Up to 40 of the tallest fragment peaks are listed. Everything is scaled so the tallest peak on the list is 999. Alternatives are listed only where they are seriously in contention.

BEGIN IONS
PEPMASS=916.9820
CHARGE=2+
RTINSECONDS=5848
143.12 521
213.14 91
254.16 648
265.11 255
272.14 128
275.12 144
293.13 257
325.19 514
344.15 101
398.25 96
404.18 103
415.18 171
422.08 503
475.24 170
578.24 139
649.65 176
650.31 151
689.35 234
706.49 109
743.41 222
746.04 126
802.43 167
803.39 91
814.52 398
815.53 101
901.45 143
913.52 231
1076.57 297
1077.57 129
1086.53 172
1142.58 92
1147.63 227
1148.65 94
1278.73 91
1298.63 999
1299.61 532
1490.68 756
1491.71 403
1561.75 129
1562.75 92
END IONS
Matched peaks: 743.41 y8; 814.52 y9; 913.52 y10; 1076.57 y11; 1147.63 y12; 1278.73 y13; 1490.68 y15; 746.04 y15 2+; 1561.75 y16; 272.14 b2; 254.16 b2-H2O; 325.19 b3-H2O; 422.08 b4-H2O; 143.12 a1; 815.53 y9 isotope; 1077.57 y11 isotope; 1148.65 y12 isotope; 1491.71 y15 isotope; 1562.75 y16 isotope
Plausible peptides: {"(cam)-ITAPDMAYVAGAANVAIK": 0.35}

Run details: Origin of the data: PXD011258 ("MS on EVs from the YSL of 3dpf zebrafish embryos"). This one is from Danio rerio. Recorded for this sample: material: extracellular vesicles. The digestion used trypsin. Setup: LTQ Orbitrap, HCD. Fragments were measured at unit resolution, so match them within 0.5 m/z.